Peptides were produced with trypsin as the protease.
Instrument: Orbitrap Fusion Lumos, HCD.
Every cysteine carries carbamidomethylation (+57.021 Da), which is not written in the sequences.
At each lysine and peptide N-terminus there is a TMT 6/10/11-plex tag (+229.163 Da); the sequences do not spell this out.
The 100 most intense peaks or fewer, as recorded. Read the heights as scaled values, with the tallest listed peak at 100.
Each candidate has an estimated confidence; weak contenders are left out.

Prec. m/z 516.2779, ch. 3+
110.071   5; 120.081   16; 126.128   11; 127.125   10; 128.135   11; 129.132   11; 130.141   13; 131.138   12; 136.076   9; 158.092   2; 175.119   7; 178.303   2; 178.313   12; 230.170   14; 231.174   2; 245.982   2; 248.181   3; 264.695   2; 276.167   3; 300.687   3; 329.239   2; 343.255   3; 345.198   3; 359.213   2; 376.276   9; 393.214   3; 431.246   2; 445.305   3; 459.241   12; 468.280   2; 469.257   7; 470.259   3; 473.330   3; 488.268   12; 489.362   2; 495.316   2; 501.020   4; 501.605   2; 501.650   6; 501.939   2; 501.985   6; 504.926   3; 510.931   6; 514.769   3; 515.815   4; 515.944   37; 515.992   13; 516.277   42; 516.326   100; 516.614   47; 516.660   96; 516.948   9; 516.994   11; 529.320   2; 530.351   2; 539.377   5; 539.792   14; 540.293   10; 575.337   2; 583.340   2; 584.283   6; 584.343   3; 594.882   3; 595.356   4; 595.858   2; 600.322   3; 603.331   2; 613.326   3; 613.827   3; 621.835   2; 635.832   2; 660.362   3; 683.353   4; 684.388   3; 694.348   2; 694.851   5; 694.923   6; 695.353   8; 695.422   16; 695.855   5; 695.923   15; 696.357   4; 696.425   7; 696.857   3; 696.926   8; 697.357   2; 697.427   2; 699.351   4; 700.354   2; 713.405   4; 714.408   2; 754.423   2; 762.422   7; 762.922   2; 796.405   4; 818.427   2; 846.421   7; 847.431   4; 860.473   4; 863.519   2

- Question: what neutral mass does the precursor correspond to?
  First m/z − 1.00728, then × 3: 1545.812 Da.

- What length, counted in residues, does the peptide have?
  10 residues in total.

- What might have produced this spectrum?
  - VRDTYVDFFR	secure

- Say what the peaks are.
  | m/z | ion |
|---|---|
| 120.081 | imm(F) |
| 126.128 | reporter ion |
| 127.125 | reporter ion |
| 128.135 | reporter ion |
| 129.132 | reporter ion |
| 130.141 | reporter ion |
| 131.138 | reporter ion |
| 136.076 | imm(Y) |
| 158.092 | y1-NH3+ |
| 175.119 | y1+ |
| 230.170 | cleaved tag |
| 231.174 | cleaved tag isotope |
| 300.687 | b3++ |
| 329.239 | b1+ |
| 469.257 | y3+ |
| 470.259 | y3+ isotope |
| 516.277 | prec+++ |
| 516.614 | prec+++ isotope |
| 516.948 | prec+++ 2nd isotope |
| 539.792 | b7++ |
| 540.293 | b7++ isotope |
| 583.340 | b3-NH3+ |
| 584.283 | y4+ |
| 613.326 | b8++ |
| 613.827 | b8++ isotope |
| 683.353 | y5+ |
| 684.388 | b4-NH3+ |
| 846.421 | y6+ |
| 847.431 | y6+ isotope |

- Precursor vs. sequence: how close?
  The calculated m/z equals 516.2787; accordingly, the error equals -1.5 ppm.